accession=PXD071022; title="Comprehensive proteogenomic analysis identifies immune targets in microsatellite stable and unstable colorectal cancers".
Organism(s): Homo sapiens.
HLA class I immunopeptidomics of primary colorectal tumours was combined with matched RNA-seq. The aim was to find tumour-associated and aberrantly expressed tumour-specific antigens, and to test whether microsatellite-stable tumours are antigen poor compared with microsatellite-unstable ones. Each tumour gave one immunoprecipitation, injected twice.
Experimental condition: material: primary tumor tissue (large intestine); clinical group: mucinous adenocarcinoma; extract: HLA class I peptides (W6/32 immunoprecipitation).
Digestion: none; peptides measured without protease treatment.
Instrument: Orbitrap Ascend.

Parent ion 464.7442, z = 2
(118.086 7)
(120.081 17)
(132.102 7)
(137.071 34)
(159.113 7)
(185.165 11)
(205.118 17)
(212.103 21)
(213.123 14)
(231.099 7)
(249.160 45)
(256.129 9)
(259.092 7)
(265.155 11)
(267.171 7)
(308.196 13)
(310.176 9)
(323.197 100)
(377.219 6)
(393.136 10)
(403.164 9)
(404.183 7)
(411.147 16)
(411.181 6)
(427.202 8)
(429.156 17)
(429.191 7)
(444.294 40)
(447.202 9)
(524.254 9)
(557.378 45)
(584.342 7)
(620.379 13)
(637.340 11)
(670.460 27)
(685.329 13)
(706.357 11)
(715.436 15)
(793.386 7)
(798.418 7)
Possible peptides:
1) TPMPPISSV, probability 0.90
Mods: none
Formula: C41H69N9O13S
Share of listed intensity explained: 11%
Source protein: Centromere/kinetochore protein zw10 homolog (ZW10, O43264)
Residues: 219-227
Taxon: Homo sapiens
Stretches of unproven order: T1-P4
Ions assigned: 118.09 is y1+; 205.12 is y2+; 427.20 is b4+; 524.25 is b5+; 637.34 is b6+; 706.36 is b7-H2O+; 793.39 is b8-H2O+